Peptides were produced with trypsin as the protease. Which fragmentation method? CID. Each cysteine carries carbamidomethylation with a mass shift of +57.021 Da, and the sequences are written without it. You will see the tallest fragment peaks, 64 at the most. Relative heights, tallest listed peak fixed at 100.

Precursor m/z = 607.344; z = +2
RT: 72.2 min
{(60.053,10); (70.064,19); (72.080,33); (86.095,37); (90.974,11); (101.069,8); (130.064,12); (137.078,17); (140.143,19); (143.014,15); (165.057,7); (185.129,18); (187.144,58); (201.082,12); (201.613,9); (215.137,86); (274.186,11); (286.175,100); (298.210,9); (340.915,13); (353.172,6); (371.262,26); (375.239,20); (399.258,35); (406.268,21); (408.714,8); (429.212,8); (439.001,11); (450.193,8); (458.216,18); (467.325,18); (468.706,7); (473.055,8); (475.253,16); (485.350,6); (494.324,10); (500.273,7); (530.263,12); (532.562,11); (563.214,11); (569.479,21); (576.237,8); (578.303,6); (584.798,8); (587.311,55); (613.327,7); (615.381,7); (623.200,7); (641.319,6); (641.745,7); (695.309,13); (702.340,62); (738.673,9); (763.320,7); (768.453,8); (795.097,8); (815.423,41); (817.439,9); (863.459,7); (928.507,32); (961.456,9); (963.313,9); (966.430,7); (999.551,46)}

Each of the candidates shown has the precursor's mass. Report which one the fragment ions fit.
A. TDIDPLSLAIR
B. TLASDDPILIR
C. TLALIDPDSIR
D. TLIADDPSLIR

C fits best. The b and y ion matches total 0 for A, 5 for B, 9 for C and 5 for D.

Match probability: 99%
Peaks accounted for: imm(P) 70.064; imm(L/I) 86.095; internal-LA 185.129; a2 187.144; b2 215.137; b3 286.175; internal-LAL 298.210; a4 371.262; b4 399.258; y9++ 500.273; y5 587.311; y6 702.340; y7 815.423; y8 928.507; y9 999.551